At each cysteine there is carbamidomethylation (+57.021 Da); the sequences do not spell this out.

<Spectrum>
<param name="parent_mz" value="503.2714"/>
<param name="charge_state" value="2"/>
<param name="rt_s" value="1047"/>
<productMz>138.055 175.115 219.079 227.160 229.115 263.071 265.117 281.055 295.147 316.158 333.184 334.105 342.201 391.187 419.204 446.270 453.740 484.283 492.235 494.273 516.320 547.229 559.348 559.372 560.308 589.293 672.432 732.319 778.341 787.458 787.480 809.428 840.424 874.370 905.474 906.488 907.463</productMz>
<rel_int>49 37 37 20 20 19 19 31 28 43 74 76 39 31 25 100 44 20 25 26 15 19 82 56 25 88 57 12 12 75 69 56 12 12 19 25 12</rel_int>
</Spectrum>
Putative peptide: AM[Oxidation]DLILTGR
Probability: 0.99
Chemical formula: C42H76N12O14S
Error: -4.2 ppm
Share of listed intensity explained: 47%
Stretches of unproven order: A1-M2, T7-G8
Ion assignments:
| m/z | ion |
|---|---|
| 175.115 | y1 |
| 333.184 | y3 |
| 446.270 | y4 |
| 559.348 | y5 |
| 672.432 | y6 |
| 787.458 | y7 |
| 219.079 | b2 |
| 334.105 | b3 |
| 316.158 | y3-NH3 |
| 494.273 | parent-H2O++ |
| 229.115 | internal DL |
| 342.201 | internal DLI |

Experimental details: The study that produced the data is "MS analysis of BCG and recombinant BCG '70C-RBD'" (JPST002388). Sample conditions: organism: Mycobacterium bovis BCG; medium: Sauton medium; extract: SDS-PAGE gel band, in-gel trypsin digest. The peptides result from digestion with trypsin. Instrument: TripleTOF 5600.